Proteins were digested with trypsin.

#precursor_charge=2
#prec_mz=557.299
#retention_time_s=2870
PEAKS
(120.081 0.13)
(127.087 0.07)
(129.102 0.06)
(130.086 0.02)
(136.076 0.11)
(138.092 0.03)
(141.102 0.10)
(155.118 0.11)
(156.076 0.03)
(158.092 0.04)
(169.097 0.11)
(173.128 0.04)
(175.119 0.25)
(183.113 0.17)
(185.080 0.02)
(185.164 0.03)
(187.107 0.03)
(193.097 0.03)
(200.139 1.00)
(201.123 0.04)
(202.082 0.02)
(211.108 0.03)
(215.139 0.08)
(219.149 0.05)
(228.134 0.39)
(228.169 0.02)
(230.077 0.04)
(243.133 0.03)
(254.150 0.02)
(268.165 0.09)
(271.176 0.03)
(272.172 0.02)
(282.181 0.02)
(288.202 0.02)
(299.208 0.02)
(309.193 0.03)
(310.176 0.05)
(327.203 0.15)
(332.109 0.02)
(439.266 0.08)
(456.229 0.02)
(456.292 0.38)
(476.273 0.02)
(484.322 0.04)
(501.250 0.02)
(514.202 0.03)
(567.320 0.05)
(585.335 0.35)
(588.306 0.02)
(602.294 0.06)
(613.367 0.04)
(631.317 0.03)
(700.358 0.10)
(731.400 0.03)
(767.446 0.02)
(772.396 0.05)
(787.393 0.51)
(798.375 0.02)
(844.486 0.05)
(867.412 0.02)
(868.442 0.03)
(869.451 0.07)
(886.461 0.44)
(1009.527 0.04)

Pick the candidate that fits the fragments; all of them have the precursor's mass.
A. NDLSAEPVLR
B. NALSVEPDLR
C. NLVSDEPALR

Answer: C
How many b and y ions does each candidate match? 5 for A, 2 for B and 9 for C.

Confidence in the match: 0.99
Annotation: internal PA-28 141.10 | y1-17 158.09 | internal PA 169.10 | y1 175.12 | internal VS 187.11 | a2 200.14 | b2-17 211.11 | b2 228.13 | y2-17 271.18 | internal PAL 282.18 | y2 288.20 | a3 299.21 | b3-18 309.19 | b3-17 310.18 | b3 327.20 | internal SDE 332.11 | y4-17 439.27 | y4 456.29 | y5-18 567.32 | y5 585.34 | y6 700.36 | y7 787.39 | y8 886.46